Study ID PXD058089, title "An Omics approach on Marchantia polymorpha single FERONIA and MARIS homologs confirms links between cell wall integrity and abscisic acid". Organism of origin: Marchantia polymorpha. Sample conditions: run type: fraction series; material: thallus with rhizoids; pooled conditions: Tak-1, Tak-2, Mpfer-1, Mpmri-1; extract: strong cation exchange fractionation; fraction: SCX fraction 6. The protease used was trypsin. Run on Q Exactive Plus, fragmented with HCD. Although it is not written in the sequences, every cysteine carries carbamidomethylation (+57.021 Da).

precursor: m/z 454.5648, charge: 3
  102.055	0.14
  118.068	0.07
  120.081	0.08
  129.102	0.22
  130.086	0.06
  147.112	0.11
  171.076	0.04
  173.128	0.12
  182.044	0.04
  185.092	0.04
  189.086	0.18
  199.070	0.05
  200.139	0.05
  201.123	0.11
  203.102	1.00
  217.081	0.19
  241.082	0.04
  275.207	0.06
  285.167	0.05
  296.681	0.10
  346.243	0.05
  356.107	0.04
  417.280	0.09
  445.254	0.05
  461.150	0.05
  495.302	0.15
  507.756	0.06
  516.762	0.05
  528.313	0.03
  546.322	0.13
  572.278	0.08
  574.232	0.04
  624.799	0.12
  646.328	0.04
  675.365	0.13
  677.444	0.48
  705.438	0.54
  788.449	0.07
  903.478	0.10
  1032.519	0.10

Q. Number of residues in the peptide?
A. Length: 12 residues.

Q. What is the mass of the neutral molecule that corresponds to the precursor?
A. Computed: 1360.673 Da. Method: (m/z − 1.00728) × 3.

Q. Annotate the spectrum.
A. 147.112: y1 | 275.207: y2 | 346.243: y3 | 417.280: y4 | 546.322: y5 | 675.365: y6 | 788.449: y7 | 903.478: y8 | 1032.519: y9 | 516.762: y9(2+) | 624.799: y11(2+) | 201.123: b2 | 574.232: b5 | 129.102: y1-H2O | 130.086: y1-NH3 | 528.313: y5-H2O | 507.756: y9-H2O(2+) | 572.278: y10-H2O(2+) | 173.128: a2 | 461.150: int(SEED) | 102.055: imm. E

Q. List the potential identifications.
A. LSEEDLEEAAKK
Confidence in the match: 99%
Runners-up: none in contention

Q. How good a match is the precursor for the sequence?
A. Theoretical m/z = 454.5647, thus error = +0.3 ppm.

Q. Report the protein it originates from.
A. Uncharacterized protein (AXG93_1658s1030, A0A176WNS5), residues 132 to 143.

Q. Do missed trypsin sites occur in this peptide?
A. 1: after K11.